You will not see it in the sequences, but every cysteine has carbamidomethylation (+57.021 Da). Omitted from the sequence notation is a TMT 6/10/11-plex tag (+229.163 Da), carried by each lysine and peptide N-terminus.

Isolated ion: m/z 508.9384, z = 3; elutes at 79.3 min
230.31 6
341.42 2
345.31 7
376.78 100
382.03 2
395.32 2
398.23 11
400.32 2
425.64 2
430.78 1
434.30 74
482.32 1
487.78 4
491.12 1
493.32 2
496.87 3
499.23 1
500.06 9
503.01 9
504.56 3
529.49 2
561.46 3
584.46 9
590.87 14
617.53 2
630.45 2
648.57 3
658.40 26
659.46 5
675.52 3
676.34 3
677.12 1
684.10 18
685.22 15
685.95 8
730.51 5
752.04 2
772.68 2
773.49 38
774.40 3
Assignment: no reliable match
Neutral mass: 1523.793 Da

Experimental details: Species sampled: Mus musculus. The sample: strain: Diversity Outbred; material: heart; mixed in run: 10 mice of ages 6, 12 and 18 months, both sexes. Digested with trypsin. Instrument = Orbitrap Fusion; fragmentation = CID. Low-resolution MS/MS; allow 0.5 m/z on fragment masses.